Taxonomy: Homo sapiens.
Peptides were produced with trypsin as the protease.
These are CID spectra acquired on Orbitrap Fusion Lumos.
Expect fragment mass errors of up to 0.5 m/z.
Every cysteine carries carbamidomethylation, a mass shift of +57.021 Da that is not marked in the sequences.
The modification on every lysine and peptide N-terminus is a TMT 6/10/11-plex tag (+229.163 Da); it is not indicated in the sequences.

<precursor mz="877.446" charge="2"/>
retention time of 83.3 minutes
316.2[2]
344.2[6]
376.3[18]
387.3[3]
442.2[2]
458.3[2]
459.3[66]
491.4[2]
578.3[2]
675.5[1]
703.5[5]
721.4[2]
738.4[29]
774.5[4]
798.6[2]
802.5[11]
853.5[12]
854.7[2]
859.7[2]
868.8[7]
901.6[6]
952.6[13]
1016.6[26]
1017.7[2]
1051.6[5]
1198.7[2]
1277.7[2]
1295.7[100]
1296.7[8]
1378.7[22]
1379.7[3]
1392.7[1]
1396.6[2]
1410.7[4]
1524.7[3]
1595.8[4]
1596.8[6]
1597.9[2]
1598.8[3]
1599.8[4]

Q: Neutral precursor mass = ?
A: 1752.877 Da = 2 × (m/z − 1.00728).

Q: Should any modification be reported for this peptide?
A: No modification to report.

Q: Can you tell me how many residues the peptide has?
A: A total of 11 residues.

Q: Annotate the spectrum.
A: 1295.7: y9+, 459.3: b2+, 738.4: y4+, 1016.6: b7+, 1378.7: b10+, 376.3: y1+, 952.6: y6+, 853.5: y5+, 802.5: b5+, 1296.7: y9+ isotope, 344.2: b1+, 901.6: b6+, 1051.6: y7+, 703.5: b4+, 1410.7: y10+, 774.5: a5+, 1379.7: b10+ isotope, 578.3: y3+, 1277.7: y9-H2O+, 1017.7: b7+ isotope, 721.4: y4-NH3+, 491.4: y2+, 442.2: b2-NH3+, 316.2: a1+, 1198.7: y8+, 854.7: y5+ isotope, 675.5: a4+, 1392.7: y10-H2O+

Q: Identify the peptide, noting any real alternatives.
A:
1) NDPFVVDCSDK, 99%

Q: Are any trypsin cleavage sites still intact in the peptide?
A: None.

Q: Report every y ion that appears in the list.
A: y1, y2, y3, y4, y5, y6, y7, y8, y9 and y10.

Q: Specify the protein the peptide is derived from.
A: AT-rich interactive domain-containing protein 1A (ARID1A, O14497), residues 1820 to 1830.